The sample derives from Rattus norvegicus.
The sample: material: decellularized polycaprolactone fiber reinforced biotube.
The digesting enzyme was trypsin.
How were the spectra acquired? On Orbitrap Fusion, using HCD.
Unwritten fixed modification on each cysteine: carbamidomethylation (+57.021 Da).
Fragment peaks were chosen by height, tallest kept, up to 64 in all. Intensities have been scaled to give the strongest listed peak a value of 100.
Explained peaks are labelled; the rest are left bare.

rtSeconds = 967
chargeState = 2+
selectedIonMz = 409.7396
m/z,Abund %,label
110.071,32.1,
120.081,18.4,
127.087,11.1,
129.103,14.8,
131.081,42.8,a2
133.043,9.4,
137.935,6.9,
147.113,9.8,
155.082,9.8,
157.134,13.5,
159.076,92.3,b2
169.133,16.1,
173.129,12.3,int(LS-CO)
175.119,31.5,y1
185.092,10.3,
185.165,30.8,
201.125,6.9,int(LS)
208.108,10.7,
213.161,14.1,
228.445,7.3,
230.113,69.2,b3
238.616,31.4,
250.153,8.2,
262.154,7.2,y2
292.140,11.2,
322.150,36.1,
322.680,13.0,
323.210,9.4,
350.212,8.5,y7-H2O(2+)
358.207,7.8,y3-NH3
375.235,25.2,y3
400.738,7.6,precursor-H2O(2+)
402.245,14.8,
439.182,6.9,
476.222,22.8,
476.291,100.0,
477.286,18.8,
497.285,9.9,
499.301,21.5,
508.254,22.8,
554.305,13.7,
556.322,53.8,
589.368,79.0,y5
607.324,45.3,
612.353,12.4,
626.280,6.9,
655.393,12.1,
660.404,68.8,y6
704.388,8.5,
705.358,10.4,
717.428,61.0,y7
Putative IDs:
1. TGALTLSR - 0.99
Chemical formula: C34H63N11O12; Intensity explained: 42%; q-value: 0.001; From protein: Leukosialin (Spn, P13838); Residues: 262-269; Organism: Rattus norvegicus; Stretches of unproven order: L4-T5